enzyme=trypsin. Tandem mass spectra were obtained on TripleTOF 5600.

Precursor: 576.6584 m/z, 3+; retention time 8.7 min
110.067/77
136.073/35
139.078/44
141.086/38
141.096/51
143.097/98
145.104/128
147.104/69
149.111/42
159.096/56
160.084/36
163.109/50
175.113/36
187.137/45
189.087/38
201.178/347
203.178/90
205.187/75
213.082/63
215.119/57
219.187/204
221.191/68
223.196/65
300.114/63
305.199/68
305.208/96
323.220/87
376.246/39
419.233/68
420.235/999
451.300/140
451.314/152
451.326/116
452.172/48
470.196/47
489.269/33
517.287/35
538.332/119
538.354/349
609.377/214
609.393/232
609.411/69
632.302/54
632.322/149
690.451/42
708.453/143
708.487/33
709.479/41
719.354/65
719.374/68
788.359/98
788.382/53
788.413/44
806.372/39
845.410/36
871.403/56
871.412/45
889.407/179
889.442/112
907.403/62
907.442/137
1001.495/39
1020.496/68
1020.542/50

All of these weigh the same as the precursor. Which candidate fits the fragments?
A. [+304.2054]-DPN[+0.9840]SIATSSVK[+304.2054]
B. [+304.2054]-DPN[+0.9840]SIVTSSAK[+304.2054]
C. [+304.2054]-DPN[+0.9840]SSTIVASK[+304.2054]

The peptide is [+304.2054]-DPN[+0.9840]SSTIVASK[+304.2054] (C). Matched b and y ions by option: 5 for A, 7 for B and 12 for C.

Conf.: 0.98
Fragment matches:
ion	m/z
y(1)	451.314
y(2)	538.354
y(3)	609.393
y(3)^2	305.199
y(4)	708.453
b(1)	420.235
b(2)	517.287
b(3)	632.322
b(4)	719.354
b(5)	806.372
b(6)	907.442
b(7)	1020.496
y(4)-H2O	690.451
b(5)-H2O	788.382
b(6)-H2O	889.407
int(ST)	189.087